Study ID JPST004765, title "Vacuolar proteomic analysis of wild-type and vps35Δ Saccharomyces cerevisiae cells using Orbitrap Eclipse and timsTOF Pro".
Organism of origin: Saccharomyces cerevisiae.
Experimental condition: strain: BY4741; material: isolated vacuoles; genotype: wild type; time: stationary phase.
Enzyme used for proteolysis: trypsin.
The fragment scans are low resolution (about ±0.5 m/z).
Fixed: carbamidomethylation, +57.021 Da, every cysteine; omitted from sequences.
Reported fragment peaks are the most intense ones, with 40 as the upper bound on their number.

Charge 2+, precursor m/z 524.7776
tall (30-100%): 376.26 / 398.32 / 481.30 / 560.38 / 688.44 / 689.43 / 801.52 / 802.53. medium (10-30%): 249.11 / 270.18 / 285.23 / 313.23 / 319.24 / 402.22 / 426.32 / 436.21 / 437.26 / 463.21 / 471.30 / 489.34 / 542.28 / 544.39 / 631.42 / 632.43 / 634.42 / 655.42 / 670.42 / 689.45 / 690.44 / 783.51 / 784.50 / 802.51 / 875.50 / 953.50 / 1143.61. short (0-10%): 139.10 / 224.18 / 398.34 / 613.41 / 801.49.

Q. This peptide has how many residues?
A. It has 11 residues.

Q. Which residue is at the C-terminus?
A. K = lysine.

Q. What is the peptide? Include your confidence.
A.
1. SCLGAAIGTAK (0.99)

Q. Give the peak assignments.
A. 319.24: y3 | 376.26: y4 | 489.34: y5 | 560.38: y6 | 631.42: y7 | 688.44: y8 | 801.52: y9 | 481.30: y10²⁺ | 613.41: y7-H2O | 670.42: y8-H2O | 783.51: y9-H2O | 784.50: y9-NH3 | 542.28: b6-H2O | 655.42: b7-H2O | 471.30: y5-H2O or b5-H2O | 689.43: y8 iso1 | 802.51: y9 iso1